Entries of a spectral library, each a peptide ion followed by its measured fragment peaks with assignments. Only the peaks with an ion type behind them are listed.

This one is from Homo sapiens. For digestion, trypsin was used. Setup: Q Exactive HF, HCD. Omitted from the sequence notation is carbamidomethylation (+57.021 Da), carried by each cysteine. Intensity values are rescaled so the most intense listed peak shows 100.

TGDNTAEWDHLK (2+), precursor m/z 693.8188
{110.072, 62} (Imm-H)
{129.103, 17} (y_1-H2O)
{130.087, 22} (y_1-NH3)
{131.082, 23} (a_2)
{147.113, 45} (y_1)
{159.077, 100} (b_2)
{216.098, 18} (NT internal)
{230.077, 15} (DN internal)
{251.151, 41} (HL internal)
{256.093, 24} (b_3-H2O)
{260.197, 24} (y_2)
{274.104, 47} (b_3)
{366.175, 11} (DHL internal)
{388.147, 12} (b_4)
{397.256, 89} (y_3)
{439.173, 11} (WDH internal)
{512.285, 22} (y_4)
{698.363, 64} (y_5)
{827.405, 57} (y_6)
{898.441, 53} (y_7)
{999.486, 15} (y_8)
{1000.497, 18} (y_8+i)
Assignment confidence: 0.99